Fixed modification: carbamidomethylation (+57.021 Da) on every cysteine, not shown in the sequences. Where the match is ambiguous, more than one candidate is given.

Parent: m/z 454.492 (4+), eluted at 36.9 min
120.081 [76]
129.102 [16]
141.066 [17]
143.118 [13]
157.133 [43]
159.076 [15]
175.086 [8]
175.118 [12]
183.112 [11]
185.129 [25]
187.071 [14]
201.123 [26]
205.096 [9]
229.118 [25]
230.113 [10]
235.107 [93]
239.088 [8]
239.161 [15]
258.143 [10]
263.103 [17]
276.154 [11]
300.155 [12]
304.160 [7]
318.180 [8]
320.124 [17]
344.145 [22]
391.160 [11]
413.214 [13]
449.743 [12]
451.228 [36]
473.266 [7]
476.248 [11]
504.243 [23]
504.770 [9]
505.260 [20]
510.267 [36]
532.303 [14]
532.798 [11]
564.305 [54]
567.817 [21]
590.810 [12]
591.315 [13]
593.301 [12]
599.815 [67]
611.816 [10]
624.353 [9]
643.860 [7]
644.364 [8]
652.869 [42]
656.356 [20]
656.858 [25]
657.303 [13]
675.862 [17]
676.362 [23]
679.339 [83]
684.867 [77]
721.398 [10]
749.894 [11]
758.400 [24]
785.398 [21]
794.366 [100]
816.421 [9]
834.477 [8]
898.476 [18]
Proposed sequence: IADFGLATQLKM(ox)PHEK 99%
PTMs: oxidation on M12
Share of listed intensity explained: 65%
Backbone bonds with an ion: 11 of 15
Source protein: Serine/threonine-protein kinase PLK4 (PLK4, O00444)
Explained peaks:
- Imm-F, 120.081
- y1-H2O, 129.102
- a2, 157.133
- int. AD-CO, 159.076
- b2, 185.129
- int. AD, 187.071
- int. FG, 205.096
- int. TQ, 230.113
- int. DF-CO, 235.107
- y2-H2O, 258.143
- int. DF, 263.103
- y2, 276.154
- b3, 300.155
- int. FGL, 318.180
- int. DFG, 320.124
- int. ADFG, 391.160
- y3, 413.214
- y7++, 449.743
- a5, 476.248
- b5, 504.243
- y8-H2O++, 504.770
- y8-NH3++, 505.260
- y4, 510.267
- y10-CH4SO++, 567.817
- y10-H2O++, 590.810
- y10-H2O++ isotope, 591.315
- y5-CH4SO, 593.301
- y10++, 599.815
- y12-CH4SO++, 652.869
- y11++, 656.356
- y11++ isotope, 656.858
- y5, 657.303
- y12-H2O++, 675.862
- y12-H2O++ isotope, 676.362
- y12++, 684.867
- y6-CH4SO, 721.398
- y13-NH3++, 749.894
- y13++, 758.400
- y6, 785.398
- y7-CH4SO, 834.477
- y7, 898.476

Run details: Sample origin: Homo sapiens. The digestion used trypsin. Fragmentation was done with HCD.